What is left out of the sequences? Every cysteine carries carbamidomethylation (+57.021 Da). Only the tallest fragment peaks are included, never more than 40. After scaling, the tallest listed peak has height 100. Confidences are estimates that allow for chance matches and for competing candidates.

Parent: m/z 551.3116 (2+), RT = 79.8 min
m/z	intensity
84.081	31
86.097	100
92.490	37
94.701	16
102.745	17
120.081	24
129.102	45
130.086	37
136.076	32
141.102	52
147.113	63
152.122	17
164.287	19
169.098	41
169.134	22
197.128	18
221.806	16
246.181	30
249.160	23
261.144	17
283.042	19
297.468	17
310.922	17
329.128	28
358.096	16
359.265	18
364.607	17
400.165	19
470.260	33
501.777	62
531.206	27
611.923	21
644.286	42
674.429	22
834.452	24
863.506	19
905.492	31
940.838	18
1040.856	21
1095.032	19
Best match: VPACAMLLVK [0.99]
Mods: only the fixed ones
Elemental formula: C49H88N12O12S2
Monoisotopic mass: 1100.6086 Da
Mass error: +0.0 ppm
Share of listed intensity explained: 54%
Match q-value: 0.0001
Protein's organism: Sparus aurata
Stretches of unproven order: A5-L7
Assigned peaks: 86.097: imm. L/I | 147.113: y1 | 501.777: y9++ | 129.102: y1-H2O | 644.286: internal PACAML | 130.086: y1-NH3 | 905.492: y8 | 84.081: imm. K-NH3 | 246.181: y2 | 329.128: internal PAC | 531.206: internal PACAM | 834.452: y7 | 674.429: y6 | 169.134: a2 | 400.165: internal PACA | 197.128: b2 | 359.265: y3

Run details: Organism of origin: Sparus aurata. Experimental condition: material: liver; trial: net handling; time: 45 days. Protein digestion was performed with trypsin. Instrument | Q Exactive.